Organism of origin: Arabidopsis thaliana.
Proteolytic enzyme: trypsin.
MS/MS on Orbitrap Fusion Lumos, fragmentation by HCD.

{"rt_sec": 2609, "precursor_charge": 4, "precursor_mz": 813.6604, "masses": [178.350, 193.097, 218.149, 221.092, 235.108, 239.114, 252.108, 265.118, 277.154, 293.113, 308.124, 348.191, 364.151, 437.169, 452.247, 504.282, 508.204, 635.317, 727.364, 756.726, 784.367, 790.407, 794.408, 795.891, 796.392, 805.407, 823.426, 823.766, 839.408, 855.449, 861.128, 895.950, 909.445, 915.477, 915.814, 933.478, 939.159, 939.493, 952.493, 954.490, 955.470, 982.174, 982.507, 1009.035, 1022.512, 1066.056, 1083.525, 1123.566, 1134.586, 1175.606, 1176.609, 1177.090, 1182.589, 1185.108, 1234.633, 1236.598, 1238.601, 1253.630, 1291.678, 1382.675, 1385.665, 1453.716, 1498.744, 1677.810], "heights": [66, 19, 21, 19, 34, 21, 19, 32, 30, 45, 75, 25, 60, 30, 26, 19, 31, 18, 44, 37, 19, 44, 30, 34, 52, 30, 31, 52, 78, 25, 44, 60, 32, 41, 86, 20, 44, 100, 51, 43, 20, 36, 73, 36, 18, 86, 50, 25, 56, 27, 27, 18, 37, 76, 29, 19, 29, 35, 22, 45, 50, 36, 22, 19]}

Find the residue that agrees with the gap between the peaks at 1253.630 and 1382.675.
It works out to 129.045, which fits glutamate (E) (residue mass 129.043).

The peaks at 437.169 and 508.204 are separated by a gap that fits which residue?
The gap amounts to 71.035; the matching residue is alanine (A) at residue mass 71.037.

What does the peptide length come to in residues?
Residue count: 28.

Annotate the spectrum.
954.49 → y7
1083.53 → y8
1182.59 → y9
1253.63 → y10
1382.68 → y11
1453.72 → y12
727.36 → y12^2+
795.89 → y13^2+
1677.81 → y14
839.41 → y14^2+
895.95 → y15^2+
952.49 → y16^2+
1009.04 → y17^2+
1066.06 → y18^2+
1134.59 → y19^2+
756.73 → y19^3+
1234.63 → y21^2+
823.43 → y21^3+
861.13 → y22^3+
915.48 → y23^3+
939.16 → y24^3+
982.17 → y25^3+
308.12 → b3
437.17 → b4
508.20 → b5
1185.11 → b22^2+
790.41 → b22^3+
939.49 → b25^3+
1236.60 → y10-NH3
1176.61 → y20-NH3^2+
193.10 → int. GY-CO
221.09 → int. GY
235.11 → int. AY
239.11 → int. TH
252.11 → int. HN
265.12 → int. YE-CO
277.15 → int. YL
293.11 → int. YE
348.19 → int. AYL
364.15 → int. YEA
796.39 → y13^2+ isotope
823.77 → y21^3+ isotope
915.81 → y23^3+ isotope
982.51 → y25^3+ isotope

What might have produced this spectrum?
SGYEAYLVTHNLLISHAEAVEAYRKC(+57.02)EK
Confidence: 99%

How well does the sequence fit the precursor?
Error +1.4 ppm vs. calculated m/z 813.6593.